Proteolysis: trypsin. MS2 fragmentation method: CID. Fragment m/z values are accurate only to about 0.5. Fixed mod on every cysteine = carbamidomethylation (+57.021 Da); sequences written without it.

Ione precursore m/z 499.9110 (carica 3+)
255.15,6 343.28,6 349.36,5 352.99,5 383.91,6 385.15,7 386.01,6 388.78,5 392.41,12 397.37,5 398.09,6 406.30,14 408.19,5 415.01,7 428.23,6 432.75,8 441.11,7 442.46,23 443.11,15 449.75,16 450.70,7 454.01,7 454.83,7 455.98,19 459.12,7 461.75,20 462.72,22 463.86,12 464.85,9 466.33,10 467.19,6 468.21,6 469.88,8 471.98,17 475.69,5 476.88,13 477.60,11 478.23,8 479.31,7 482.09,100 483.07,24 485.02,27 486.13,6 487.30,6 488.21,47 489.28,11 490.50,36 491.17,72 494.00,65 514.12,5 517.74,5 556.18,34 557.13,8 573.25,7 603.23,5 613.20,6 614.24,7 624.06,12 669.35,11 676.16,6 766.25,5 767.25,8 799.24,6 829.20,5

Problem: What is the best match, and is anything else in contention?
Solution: GGHTFNTNLASHNK
Chance of being right: 99%

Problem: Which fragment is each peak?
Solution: 352.99 = b4 | 392.41 = y7²⁺ | 398.09 = y3 | 406.30 = b8-H2O²⁺ | 442.46 = y8²⁺ | 462.72 = b9-H2O²⁺ | 471.98 = b9²⁺ | 482.09 = b5-H2O | 483.07 = b5-H2O+i | 485.02 = y4 | 486.13 = y4+i | 494.00 = precursor-H2O³⁺ | 556.18 = y5 | 557.13 = y5+i | 573.25 = y10²⁺ | 614.24 = b6 | 624.06 = y11²⁺ | 669.35 = y6 | 829.20 = b8

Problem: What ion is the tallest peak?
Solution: The identity of the m/z 482.09 peak is b5-H2O: the first 5 residues (GGHTF), charge 1+ after loss of water.

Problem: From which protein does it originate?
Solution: Endolytic murein transglycosylase (mltG, P28306), residues 312 to 325.

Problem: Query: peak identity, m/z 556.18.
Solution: You are looking at y5 at m/z 556.18, which corresponds to the last 5 residues (ASHNK), charge 1+.

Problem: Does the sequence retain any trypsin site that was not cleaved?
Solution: No missed cleavages.